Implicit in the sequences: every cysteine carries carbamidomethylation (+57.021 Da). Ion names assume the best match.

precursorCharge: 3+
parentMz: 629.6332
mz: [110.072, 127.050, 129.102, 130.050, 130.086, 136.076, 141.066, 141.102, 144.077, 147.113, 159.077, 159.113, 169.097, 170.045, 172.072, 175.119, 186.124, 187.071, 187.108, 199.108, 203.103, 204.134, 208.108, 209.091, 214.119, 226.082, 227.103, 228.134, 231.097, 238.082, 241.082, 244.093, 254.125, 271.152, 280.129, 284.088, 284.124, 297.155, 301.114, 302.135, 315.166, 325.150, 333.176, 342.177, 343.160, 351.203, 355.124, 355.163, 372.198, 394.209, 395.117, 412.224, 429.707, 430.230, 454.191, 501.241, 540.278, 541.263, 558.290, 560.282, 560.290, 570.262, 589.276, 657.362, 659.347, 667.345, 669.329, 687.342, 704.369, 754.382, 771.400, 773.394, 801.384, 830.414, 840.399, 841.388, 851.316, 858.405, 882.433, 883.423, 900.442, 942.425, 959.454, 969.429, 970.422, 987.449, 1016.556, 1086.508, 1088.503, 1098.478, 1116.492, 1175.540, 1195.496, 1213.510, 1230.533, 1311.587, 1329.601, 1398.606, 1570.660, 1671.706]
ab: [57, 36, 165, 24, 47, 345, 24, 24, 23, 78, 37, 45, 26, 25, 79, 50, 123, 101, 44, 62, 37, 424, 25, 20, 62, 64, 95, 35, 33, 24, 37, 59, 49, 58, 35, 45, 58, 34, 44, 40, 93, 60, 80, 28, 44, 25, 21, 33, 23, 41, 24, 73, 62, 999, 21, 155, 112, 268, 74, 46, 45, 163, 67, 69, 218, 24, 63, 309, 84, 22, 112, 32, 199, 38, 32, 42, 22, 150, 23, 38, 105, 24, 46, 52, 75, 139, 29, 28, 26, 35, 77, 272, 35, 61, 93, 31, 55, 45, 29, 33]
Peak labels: 430.23 -> y_4 | 204.13 -> y_2 | 687.34 -> b_6 | 541.26 -> y_5-NH3 | 659.35 -> a_6 | 801.38 -> b_7 | 129.10 -> y_1-H2O | 570.26 -> b_5-H2O | 501.24 -> b_4 | 858.41 -> b_8 | 987.45 -> b_9 | 186.12 -> y_2-H2O | 540.28 -> y_5-H2O | 771.40 -> y_7 | 900.44 -> y_8 | 187.07 -> GE internal | 227.10 -> PE internal | 315.17 -> y_3-H2O | 1230.53 -> b_11 | 333.18 -> y_3 | 172.07 -> NG internal | 147.11 -> y_1 | 1116.49 -> b_10 | 970.42 -> b_9-NH3 | 558.29 -> y_5 | 412.22 -> y_4-H2O | 657.36 -> y_6 | 226.08 -> EN-H2O internal | 669.33 -> b_6-H2O | 214.12 -> VN internal | 429.71 -> b_8++ | 199.11 -> PE-CO internal | 1213.51 -> b_11-NH3 | 325.15 -> ENV-H2O internal | 244.09 -> EN internal | 271.15 -> b_2 | 284.12 -> PEG internal | 1329.60 -> b_12 | 254.13 -> b_2-NH3 | 130.09 -> y_1-NH3 | 959.45 -> a_9 | 343.16 -> ENV internal | 301.11 -> NGE internal | 187.11 -> y_2-NH3 | 841.39 -> b_8-NH3 | 830.41 -> a_8 | 883.42 -> y_8-NH3 | 159.08 -> GE-CO internal | 203.10 -> TE-CO internal | 1098.48 -> b_10-H2O | 228.13 -> VQ internal | 355.16 -> QPE internal | 231.10 -> TE internal | 773.39 -> a_7 | 840.40 -> b_8-H2O | 1311.59 -> b_12-H2O | 342.18 -> NVQ internal | 1086.51 -> y_10 | 1088.50 -> a_10 | 372.20 -> b_3 | 144.08 -> NG-CO internal | 882.43 -> y_8-H2O | 209.09 -> PE-H2O internal
Sequence: NRTESVNGEENVQPEGK (confident)
Modified residues: none | Formula: C75H123N25O32 | Precursor error: +0.6 ppm | Explained intensity: 77% | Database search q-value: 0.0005 | Measured neutral mass: 1885.878 Da

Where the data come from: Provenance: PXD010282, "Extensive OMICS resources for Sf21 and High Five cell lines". Species listed for the study: Spodoptera frugiperda and Trichoplusia ni. Recorded for this sample: strain: Sf21; material: cells; extract: tryptic peptides, high pH reversed-phase prefractionated; method: MaxQuant Andromeda peak list, HCD FTMS. Digestion of the proteins employed trypsin. Fragments with a clear isotope pattern were recalculated as singly charged ions.